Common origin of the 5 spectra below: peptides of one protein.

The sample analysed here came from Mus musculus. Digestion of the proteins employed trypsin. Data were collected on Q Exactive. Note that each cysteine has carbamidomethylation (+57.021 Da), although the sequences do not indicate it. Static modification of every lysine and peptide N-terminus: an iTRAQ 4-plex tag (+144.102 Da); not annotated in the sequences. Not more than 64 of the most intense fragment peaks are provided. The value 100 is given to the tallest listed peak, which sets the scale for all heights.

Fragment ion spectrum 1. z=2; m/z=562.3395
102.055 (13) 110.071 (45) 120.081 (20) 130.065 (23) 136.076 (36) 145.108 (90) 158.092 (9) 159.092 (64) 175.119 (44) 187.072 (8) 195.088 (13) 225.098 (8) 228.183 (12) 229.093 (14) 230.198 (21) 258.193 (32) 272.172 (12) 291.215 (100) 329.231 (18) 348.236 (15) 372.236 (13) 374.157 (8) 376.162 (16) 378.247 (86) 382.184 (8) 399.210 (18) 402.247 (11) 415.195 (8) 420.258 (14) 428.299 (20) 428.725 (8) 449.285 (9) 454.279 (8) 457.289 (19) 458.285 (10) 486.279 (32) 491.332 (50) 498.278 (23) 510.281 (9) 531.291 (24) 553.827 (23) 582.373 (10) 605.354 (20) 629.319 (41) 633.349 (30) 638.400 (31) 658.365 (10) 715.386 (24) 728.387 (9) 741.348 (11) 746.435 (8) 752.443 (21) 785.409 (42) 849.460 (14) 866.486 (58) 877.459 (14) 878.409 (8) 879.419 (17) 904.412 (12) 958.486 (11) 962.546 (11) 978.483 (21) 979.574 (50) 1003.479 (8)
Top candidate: INNFLSK
Chance of being right: 0.99
Other contenders: none
Peaks accounted for: y1+ = 291.22 | tag ion = 145.11 | y2+ = 378.25 | y6+ = 866.49 | y3+ = 491.33 | b1+ = 258.19 | b3+ = 486.28 | y4+ = 638.40 | b4+ = 633.35 | p-NH3++ = 553.83 | a1+ = 230.20 | y5+ = 752.44 | a4+ = 605.35 | immonium F = 120.08 | int(NNF) = 376.16 | y6-NH3+ = 849.46 | b2+ = 372.24 | a3+ = 458.29 | b5+ = 746.44

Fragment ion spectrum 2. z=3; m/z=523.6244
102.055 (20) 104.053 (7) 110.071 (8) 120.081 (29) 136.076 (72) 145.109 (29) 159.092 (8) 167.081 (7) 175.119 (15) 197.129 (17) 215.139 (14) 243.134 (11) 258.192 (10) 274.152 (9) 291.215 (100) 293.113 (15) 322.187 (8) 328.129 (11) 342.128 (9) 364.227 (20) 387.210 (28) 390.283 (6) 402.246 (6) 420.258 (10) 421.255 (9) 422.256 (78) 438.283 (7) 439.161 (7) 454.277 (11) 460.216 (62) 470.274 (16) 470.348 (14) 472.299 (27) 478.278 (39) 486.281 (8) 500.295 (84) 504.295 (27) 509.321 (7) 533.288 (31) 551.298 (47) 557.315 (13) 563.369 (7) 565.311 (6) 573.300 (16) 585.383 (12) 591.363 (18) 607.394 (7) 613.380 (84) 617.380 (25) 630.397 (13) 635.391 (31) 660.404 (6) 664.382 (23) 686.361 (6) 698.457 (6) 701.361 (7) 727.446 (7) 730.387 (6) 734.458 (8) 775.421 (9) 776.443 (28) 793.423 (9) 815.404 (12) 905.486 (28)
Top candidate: QNLLYEIEMK
Chance of being right: 0.99
Other contenders: none
Peaks accounted for: y1+ = 291.22 | b4+ = 613.38 | b3+ = 500.30 | y2+ = 422.26 | immonium Y = 136.08 | y3+ = 551.30 | y3-H2O+ = 533.29 | tag ion = 145.11 | b6+ = 905.49 | b2+ = 387.21 | b5+ = 776.44 | a3+ = 472.30 | y4+ = 664.38 | immonium E = 102.06 | int(YE) = 293.11 | int(EI-CO) = 215.14 | a4+ = 585.38 | int(EI) = 243.13 | y5+ = 793.42 | y5-H2O+ = 775.42 | immonium M = 104.05

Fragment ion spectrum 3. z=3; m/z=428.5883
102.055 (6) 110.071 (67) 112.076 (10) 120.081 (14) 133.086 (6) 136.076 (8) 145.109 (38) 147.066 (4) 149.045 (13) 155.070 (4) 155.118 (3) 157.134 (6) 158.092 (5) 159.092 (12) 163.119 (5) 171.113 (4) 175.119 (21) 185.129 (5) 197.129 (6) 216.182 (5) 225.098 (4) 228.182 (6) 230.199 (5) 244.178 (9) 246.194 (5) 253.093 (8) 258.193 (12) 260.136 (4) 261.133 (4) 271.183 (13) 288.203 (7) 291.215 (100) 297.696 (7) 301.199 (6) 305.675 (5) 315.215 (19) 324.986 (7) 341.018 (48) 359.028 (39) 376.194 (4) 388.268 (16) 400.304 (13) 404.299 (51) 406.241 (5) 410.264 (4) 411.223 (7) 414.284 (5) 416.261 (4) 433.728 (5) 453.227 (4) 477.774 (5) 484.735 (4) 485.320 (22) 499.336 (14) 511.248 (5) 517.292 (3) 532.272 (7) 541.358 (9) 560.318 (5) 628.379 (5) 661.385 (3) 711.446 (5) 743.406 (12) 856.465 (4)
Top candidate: VALAEDHLK
Chance of being right: 0.99
Other contenders: none
Peaks accounted for: y1+ = 291.22 | immonium H = 110.07 | y2+ = 404.30 | tag ion = 145.11 | b2+ = 315.22 | b4+ = 499.34 | a3+ = 400.30 | y3++ = 271.18 | b6+ = 743.41 | y3+ = 541.36 | b1+ = 244.18 | int(DH) = 253.09 | int(AL-CO) = 157.13 | immonium E = 102.06 | b5+ = 628.38 | a1+ = 216.18 | int(AL) = 185.13 | int(DH-CO) = 225.10 | y6+ = 856.47

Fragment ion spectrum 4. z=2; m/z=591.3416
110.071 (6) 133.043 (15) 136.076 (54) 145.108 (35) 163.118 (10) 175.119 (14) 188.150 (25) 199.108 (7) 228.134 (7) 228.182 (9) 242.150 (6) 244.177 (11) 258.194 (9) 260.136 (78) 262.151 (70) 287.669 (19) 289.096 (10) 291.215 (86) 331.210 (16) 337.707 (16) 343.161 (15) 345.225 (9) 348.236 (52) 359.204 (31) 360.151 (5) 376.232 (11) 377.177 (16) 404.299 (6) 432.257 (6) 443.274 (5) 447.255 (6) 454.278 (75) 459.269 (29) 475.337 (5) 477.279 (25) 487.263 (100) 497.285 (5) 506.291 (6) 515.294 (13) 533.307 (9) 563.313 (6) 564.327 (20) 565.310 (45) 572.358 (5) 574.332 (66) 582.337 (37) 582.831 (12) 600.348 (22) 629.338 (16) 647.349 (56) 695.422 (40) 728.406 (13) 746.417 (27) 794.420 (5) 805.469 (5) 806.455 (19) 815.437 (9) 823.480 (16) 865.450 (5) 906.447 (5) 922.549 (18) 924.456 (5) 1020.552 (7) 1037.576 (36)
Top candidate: DVQIQYK
Chance of being right: 0.99
Other contenders: none
Peaks accounted for: b3+ = 487.26 | y1+ = 291.22 | b1+ = 260.14 | y2+ = 454.28 | immonium Y = 136.08 | y3-NH3+ = 565.31 | y4+ = 695.42 | y3+ = 582.34 | tag ion = 145.11 | b2+ = 359.20 | a3+ = 459.27 | b4+ = 600.35 | y3-H2O+ = 564.33 | y5-NH3+ = 806.46 | y6+ = 922.55 | a2+ = 331.21 | y5+ = 823.48 | b5+ = 728.41 | p-NH3++ = 582.83 | int(VQ) = 228.13 | int(QI) = 242.15

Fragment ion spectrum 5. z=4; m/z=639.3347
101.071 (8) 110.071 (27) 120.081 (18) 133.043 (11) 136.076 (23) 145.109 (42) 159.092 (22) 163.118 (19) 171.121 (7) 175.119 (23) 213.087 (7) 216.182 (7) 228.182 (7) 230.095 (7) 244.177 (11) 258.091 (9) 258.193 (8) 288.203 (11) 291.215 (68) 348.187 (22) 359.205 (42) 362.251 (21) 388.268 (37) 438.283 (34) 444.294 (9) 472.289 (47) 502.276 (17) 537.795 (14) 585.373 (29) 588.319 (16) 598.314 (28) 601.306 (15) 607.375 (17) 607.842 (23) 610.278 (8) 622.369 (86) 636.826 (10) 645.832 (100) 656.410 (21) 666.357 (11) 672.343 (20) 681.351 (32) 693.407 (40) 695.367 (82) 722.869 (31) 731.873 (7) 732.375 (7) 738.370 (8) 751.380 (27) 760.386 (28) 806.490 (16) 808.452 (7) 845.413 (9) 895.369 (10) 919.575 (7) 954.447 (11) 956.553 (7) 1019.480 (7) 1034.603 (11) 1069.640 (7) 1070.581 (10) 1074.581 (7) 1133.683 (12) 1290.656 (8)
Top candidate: GGIRPSYQATDATGVQLPCFK
Chance of being right: 0.99
Other contenders: none
Peaks accounted for: b11++ = 645.83 | y4+ = 695.37 | y1+ = 291.22 | tag ion = 145.11 | y2+ = 438.28 | b12++ = 681.35 | b13-H2O++ = 722.87 | y3+ = 598.31 | b14++ = 760.39 | b14-H2O++ = 751.38 | immonium Y = 136.08 | y4++ = 348.19 | b12-H2O++ = 672.34 | immonium F = 120.08 | b5-H2O+ = 607.38 | b8++ = 502.28 | b10++ = 588.32 | b9++ = 537.80 | immonium C(cam) = 133.04 | b11-H2O++ = 636.83 | int(PC) = 258.09 | b11+ = 1290.66 | immonium Q = 101.07 | y12-NH3++ = 732.38 | b9+ = 1074.58 | b13++ = 731.87 | y5+ = 808.45 | int(PC-CO) = 230.10

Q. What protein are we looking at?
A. Cilia- and flagella- associated protein 210 (Cfap210, A0JLY1).

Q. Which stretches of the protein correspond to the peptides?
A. DVQIQYK (163-169), VALAEDHLK (206-214), QNLLYEIEMK (240-249), INNFLSK (323-329), GGIRPSYQATDATGVQLPCFK (507-527).

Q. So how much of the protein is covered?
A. They account for 54 of the protein's 547 residues (10%).